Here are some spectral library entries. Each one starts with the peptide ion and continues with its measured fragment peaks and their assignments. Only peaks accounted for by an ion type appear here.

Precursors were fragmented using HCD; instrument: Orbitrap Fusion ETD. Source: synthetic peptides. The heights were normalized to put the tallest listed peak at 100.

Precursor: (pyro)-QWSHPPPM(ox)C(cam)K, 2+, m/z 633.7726
```text
110.0713 <46%> <imm H>
129.1023 <7%> <y1-H2O+>
147.1126 <6%> <y1+>
197.1032 <16%> <int(SH-CO)>
225.0981 <5%> <int(SH)>
307.1429 <15%> <y2+>
373.1719 <5%> <y6++>
439.1998 <8%> <int(PPPM(ox))>
441.7003 <6%> <y7++>
487.2322 <13%> <y4-CH4SO+>
494.2142 <78%> <a4+>
522.2087 <70%> <b4+>
551.2304 <18%> <y4+>
584.2846 <24%> <y5-CH4SO+>
601.7742 <66%> <parent-CH4SO++>
619.2597 <10%> <b5+>
648.2833 <37%> <y5+>
681.3376 <65%> <y6-CH4SO+>
745.3359 <100%> <y6+>
```
Confidence in the match: 0.99

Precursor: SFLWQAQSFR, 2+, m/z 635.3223
```text
120.0806 <6%> <imm F>
159.0914 <21%> <imm W>
175.1189 <9%> <y1+>
207.1124 <64%> <a2+>
235.1072 <66%> <b2+>
272.1751 <9%> <int(LW-CO)>
300.1703 <12%> <int(LW)>
315.1443 <8%> <int(WQ)>
322.1871 <4%> <y2+>
348.1914 <26%> <b3+>
409.2189 <17%> <y3+>
428.2297 <3%> <int(LWQ)>
453.2149 <5%> <y7-NH3++>
461.7284 <9%> <y7++>
520.2546 <3%> <y4-NH3+>
534.2702 <8%> <b4+>
537.2776 <19%> <y4+>
608.3142 <65%> <y5+>
626.8116 <3%> <parent-NH3++>
718.3605 <6%> <y6-H2O+>
719.3483 <16%> <y6-NH3+>
736.3727 <90%> <y6+>
905.4223 <4%> <y7-NH3+>
922.4518 <100%> <y7+>
1035.5341 <36%> <y8+>
```
Confidence in the match: 0.99

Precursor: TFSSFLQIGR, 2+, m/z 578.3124
```text
101.0708 <3%> <imm Q>
120.0807 <17%> <imm F>
175.1187 <5%> <y1+>
207.1125 <3%> <int(FS-CO)>
221.1281 <98%> <a2+>
232.1398 <9%> <y2+>
233.1648 <3%> <int(FL-CO)>
235.1075 <4%> <int(FS)>
249.1231 <27%> <b2+>
261.1601 <3%> <int(FL)>
318.1433 <5%> <b3-H2O+>
336.1559 <4%> <b3+>
345.2239 <10%> <y3+>
348.1912 <4%> <int(SFL)>
405.1760 <4%> <b4-H2O+>
445.2482 <2%> <y8-H2O++>
473.2825 <17%> <y4+>
569.3090 <4%> <parent-H2O++>
586.3658 <38%> <y5+>
733.4342 <26%> <y6+>
820.4664 <29%> <y7+>
889.4893 <5%> <y8-H2O+>
907.4982 <100%> <y8+>
```
Confidence in the match: 0.99

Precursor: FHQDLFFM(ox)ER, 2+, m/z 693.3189
```text
110.0713 <18%> <imm H>
120.0807 <6%> <imm F>
175.1187 <9%> <y1+>
257.1392 <26%> <a2+>
266.1243 <7%> <int(HQ)>
267.1230 <4%> <b2-H2O+>
285.1340 <100%> <b2+>
381.1517 <3%> <int(HQD)>
413.1923 <15%> <b3+>
451.1945 <3%> <y3+>
528.2158 <7%> <b4+>
534.2668 <4%> <y4-CH4SO+>
587.7849 <22%> <y9-CH4SO++>
598.2651 <6%> <y4+>
619.7836 <27%> <y9++>
641.3036 <5%> <b5+>
661.3190 <9%> <parent-CH4SO++>
681.3336 <10%> <y5-CH4SO+>
684.8044 <4%> <parent-NH3++>
745.3326 <9%> <y5+>
788.3707 <3%> <b6+>
794.4187 <16%> <y6-CH4SO+>
858.4171 <12%> <y6+>
909.4450 <28%> <y7-CH4SO+>
973.4441 <18%> <y7+>
1037.5033 <60%> <y8-CH4SO+>
1083.4900 <3%> <y8-H2O+>
1084.4801 <6%> <y8-NH3+>
1101.5015 <37%> <y8+>
```
Confidence in the match: 0.99